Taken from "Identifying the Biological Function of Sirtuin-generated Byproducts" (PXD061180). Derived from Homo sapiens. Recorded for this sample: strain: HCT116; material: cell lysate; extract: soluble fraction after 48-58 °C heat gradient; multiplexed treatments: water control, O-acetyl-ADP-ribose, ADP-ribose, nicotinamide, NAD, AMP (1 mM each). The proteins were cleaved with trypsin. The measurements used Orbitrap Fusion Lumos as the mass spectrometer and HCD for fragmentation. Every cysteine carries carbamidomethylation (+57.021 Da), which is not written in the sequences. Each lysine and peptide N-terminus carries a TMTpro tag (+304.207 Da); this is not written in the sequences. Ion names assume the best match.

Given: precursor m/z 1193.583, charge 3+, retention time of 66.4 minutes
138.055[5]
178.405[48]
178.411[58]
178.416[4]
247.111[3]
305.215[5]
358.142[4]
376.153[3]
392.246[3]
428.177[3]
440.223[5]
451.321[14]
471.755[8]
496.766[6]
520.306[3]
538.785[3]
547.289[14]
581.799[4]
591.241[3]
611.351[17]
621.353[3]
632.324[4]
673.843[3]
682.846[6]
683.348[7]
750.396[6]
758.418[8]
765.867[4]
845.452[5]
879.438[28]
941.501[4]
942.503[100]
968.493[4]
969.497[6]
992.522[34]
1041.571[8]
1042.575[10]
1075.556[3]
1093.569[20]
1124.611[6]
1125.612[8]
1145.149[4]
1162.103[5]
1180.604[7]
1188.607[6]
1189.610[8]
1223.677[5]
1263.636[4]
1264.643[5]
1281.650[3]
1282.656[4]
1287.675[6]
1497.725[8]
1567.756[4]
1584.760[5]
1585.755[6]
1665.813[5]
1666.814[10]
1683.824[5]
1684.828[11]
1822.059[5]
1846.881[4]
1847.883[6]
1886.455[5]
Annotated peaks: 451.321: y1 +K; 611.351: y2 +C; 758.418: y3 +F; 845.452: y4 +S; 942.503: y5 +P; 471.755: y5++; 1041.571: y6 +V; 1188.607: y7 +M(ox); 1287.675: y8 +V; 392.246: b1 +S; 520.306: b2 +Q; 621.353: b3 +T; 750.396: b4 +E; 879.438: b5 +E; 992.522: b6 +I; 1093.569: b7 +T; 1180.604: b8 +S; 1281.650: b9 +T; 1497.725: b11 +TD; 1584.760: b12 +S; 1683.824: b13 +V; 1846.881: b14 +Y; 1124.611: y7-CH4SO; 1223.677: y8-CH4SO; 1075.556: b7-H2O; 1263.636: b9-H2O; 1665.813: b13-H2O; 247.111: internal-VM(ox); 358.142: internal-EVM(ox)-H2O; 376.153: internal-EVM(ox); 305.215: cleaved tag; 1042.575: y6 13C; 1125.612: y7-CH4SO 13C; 1189.610: y7 13C; 1264.643: b9-H2O 13C; 1282.656: b9 13C; 1585.755: b12 13C; 1666.814: b13-H2O 13C; 1847.883: b14 13C
Proposed peptide: SQTEEITSTTDSVYTGGTEVM(ox)VPSFCK
Reliability: 99%
Mods: oxidation on M21
Formula: C140[13C]14H246N32[15N]4O56S2
Protein: E3 SUMO-protein ligase RanBP2 (RANBP2, P49792)
Position in protein: 2766-2792
Organism: Homo sapiens
Observed mass: 3577.727 Da
Residues whose order the peaks leave open: T10-D11, T15-E19